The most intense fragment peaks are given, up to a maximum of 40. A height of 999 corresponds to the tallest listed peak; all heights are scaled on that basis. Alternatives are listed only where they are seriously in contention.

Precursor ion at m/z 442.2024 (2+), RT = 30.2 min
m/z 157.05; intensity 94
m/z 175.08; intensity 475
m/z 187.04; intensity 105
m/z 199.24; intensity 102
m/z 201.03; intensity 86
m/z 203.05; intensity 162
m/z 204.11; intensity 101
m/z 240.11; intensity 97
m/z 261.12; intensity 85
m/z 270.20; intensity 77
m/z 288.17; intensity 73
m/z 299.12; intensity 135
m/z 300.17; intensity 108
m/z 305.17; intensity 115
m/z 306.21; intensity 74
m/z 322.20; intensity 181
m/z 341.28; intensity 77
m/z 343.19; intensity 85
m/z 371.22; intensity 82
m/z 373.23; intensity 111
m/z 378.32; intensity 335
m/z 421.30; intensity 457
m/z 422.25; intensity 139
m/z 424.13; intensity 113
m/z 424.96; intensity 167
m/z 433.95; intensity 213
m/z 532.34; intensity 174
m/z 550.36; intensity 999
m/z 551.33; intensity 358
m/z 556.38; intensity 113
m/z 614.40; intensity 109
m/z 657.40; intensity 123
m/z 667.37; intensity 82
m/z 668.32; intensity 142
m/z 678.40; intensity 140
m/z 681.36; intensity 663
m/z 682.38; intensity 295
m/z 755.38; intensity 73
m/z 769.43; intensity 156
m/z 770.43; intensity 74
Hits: {"DSMEVFR": "very strong"}
Molecular formula: C37H58N10O13S; Calculated mass: 882.3906 Da; Mass error: -0.3 ppm; Bonds covered: 4 of 6
Fragment matches: 550.36 = y4, 681.36 = y5, 175.08 = a2 or y1, 421.30 = y3, 551.33 = y4 M+1, 682.38 = y5 M+1, 322.20 = y2, 532.34 = y4-H2O, 203.05 = b2, 422.25 = y3 M+1, 305.17 = y2-NH3, 157.05 = y1-H2O, 341.28 = y5++

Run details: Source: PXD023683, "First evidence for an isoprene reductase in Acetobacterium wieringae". Sample details: organism: enrichment culture (Acetobacterium wieringae and Comamonas sp.); material: cells; medium: H2/bicarbonate minimal medium; treatment: no isoprene; time: 10 days. The protease here was trypsin. The measurements used Orbitrap Fusion Lumos as the mass spectrometer and HCD for fragmentation. Fragment masses are of low resolution, good to about 0.5 m/z.